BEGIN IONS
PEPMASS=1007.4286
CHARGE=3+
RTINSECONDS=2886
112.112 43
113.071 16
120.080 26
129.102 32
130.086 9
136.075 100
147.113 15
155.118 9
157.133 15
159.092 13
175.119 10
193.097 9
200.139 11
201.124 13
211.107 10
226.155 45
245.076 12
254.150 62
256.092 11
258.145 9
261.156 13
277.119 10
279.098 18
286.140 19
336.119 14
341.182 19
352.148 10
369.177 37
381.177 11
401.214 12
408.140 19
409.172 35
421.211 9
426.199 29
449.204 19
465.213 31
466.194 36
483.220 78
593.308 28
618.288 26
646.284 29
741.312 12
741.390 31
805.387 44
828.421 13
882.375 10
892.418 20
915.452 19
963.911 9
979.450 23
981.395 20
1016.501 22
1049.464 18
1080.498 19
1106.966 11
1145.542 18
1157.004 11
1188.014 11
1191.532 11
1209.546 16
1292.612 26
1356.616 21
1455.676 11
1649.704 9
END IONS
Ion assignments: 147.113 y1 | 261.156 y2 | 465.213 y4 | 593.308 y5 | 805.387 y7 | 892.418 y8 | 979.450 y9 | 1080.498 y10 | 1209.546 y11 | 1356.616 y12 | 882.375 y15^2 | 963.911 y16^2 | 1188.014 y20^2 | 254.150 b2 | 369.177 b3 | 426.199 b4 | 483.220 b5 | 646.284 b6 | 981.395 b9 | 129.102 y1-H2O | 130.086 y1-NH3 | 401.214 y4-CH4SO | 741.390 y7-CH4SO | 828.421 y8-CH4SO | 915.452 y9-CH4SO | 1016.501 y10-CH4SO | 1145.542 y11-CH4SO | 1191.532 y11-H2O | 1292.612 y12-CH4SO | 1455.676 y13-CH4SO | 352.148 b3-NH3 | 409.172 b4-NH3 | 466.194 b5-NH3 | 112.112 a1 | 226.155 a2 | 341.182 a3 | 618.288 a6 | 245.076 int DE | 277.119 int FE | 279.098 int YD | 286.140 int DGL | 336.119 int YDG | 408.140 int YDE | 449.204 int YDGL | 120.080 immonium F | 136.075 immonium Y
First choice: (+26.02)-INDGGYYDGLYDEYFETSSPDKGM(+15.99)NK
Probability correct: 90%
Modified residues: an acetaldehyde adduct on the N-terminus and oxidation on M24; Monoisotopic mass: 3019.2706 Da; Mass error: -2.2 ppm; Backbone bonds with an ion: 18 of 25; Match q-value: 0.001; Residues the ladder does not order: I1-N2, Y7-G9, D12-Y14, P20-D21, G23-M24

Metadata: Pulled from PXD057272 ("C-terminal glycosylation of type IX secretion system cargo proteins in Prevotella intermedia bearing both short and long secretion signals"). Sample: Prevotella intermedia ATCC 25611 = DSM 20706. Recorded for this sample: strain: ATCC 25611; medium: brain-heart infusion and tryptic soy broth with hemin, vitamin K and cysteine; time: 24 h growth. Cleaved with trypsin. Acquisition instrument: Orbitrap Fusion Lumos.